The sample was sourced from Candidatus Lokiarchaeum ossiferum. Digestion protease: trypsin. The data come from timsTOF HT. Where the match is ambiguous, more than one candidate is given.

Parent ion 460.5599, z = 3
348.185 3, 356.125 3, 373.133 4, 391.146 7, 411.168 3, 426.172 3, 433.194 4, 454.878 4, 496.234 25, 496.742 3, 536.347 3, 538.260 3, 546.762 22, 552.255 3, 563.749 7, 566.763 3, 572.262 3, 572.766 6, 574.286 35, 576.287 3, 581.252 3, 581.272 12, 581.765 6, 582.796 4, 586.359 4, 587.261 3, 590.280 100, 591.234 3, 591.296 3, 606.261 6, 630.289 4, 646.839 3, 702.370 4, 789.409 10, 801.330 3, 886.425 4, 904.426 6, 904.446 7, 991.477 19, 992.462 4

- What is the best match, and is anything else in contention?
  #1 SISTSDSKPENSK	confident

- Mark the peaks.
  348.19 = y3 +NSK, 574.29 = y5 +PE, 702.37 = y6 +K, 789.41 = y7 +S, 904.45 = y8 +D, 991.48 = y9 +S, 496.23 = y9(2+), 546.76 = y10(2+) +T, 590.28 = y11(2+) +S, 581.27 = y11-18(2+), 581.77 = y11-17(2+), 886.43 = b9-17, 454.88 = precursor-17(3+), 391.15 = int. STSD

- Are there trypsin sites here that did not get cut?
  No, none.

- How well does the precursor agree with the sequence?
  Against the calculated m/z of 460.5598, the error is +0.2 ppm.

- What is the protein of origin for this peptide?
  Uncharacterized protein (NEF87_000605, A0ABY6HLE5), residues 246 to 258.